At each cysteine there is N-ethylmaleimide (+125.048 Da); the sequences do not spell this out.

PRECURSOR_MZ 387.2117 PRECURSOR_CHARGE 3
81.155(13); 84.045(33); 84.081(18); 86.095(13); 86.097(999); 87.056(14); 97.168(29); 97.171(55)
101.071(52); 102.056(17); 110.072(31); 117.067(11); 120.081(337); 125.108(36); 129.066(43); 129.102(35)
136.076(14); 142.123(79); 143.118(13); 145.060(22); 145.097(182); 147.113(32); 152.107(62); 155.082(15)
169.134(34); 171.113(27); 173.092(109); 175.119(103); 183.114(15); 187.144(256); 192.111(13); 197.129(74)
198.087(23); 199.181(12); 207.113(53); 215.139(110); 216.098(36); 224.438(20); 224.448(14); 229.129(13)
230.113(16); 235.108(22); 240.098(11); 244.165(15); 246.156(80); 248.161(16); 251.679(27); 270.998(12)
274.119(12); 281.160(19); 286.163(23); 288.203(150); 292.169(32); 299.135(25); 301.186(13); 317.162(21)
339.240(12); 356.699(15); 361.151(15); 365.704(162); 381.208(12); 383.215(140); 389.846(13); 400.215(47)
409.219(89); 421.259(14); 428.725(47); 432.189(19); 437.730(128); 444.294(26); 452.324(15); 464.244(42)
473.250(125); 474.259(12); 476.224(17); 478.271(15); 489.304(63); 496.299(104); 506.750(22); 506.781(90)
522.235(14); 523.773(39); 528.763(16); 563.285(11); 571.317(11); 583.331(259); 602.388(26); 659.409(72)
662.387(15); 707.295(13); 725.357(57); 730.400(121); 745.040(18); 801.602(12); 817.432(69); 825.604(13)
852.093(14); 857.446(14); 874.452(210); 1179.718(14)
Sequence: LTAGSFSLHAR [0.99]
PTMs: none | Chemical formula: C51H82N16O15 | Monoisotopic mass: 1158.6146 Da | Intensity explained: 73% | Bonds covered: 10 of 10
Peak annotations:
* 86.097 = imm L/I
* 101.071 = int(AG-28)
* 110.072 = imm H
* 117.067 = int(GS-28)
* 120.081 = imm F
* 129.066 = int(AG)
* 145.060 = int(GS)
* 145.097 = int(TA-28)
* 155.082 = int(TA-18)
* 173.092 = int(TA)
* 175.119 = y1
* 187.144 = a2
* 192.111 = y3^2
* 197.129 = b2-18
* 198.087 = int(AGS-18)
* 207.113 = int(SF-28)
* 215.139 = b2
* 216.098 = int(AGS)
* 229.129 = y2-17
* 230.113 = int(TAG)
* 235.108 = int(SF)
* 246.156 = y2
* 292.169 = y5^2
* 356.699 = y6-18^2
* 365.704 = y6^2
* 381.208 = precursor-18^3
* 383.215 = y3
* 400.215 = y7-18^2
* 409.219 = y7^2
* 428.725 = y8-18^2
* 437.730 = y8^2
* 464.244 = y9-18^2
* 473.250 = y9^2
* 496.299 = y4
* 523.773 = y10^2
* 583.331 = y5
* 730.400 = y6
* 817.432 = y7
* 874.452 = y8

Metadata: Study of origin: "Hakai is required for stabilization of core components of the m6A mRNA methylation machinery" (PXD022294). The sample is from Drosophila melanogaster. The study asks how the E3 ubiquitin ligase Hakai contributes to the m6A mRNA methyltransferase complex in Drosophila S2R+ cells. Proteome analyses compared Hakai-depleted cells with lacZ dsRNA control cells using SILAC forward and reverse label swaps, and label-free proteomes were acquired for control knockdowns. Recorded for this sample: strain: S2R+; material: cells; genotype: control knockdown (lacZ dsRNA). Protein cleavage by trypsin. Fragment spectra were generated by HCD and measured on Q Exactive Plus.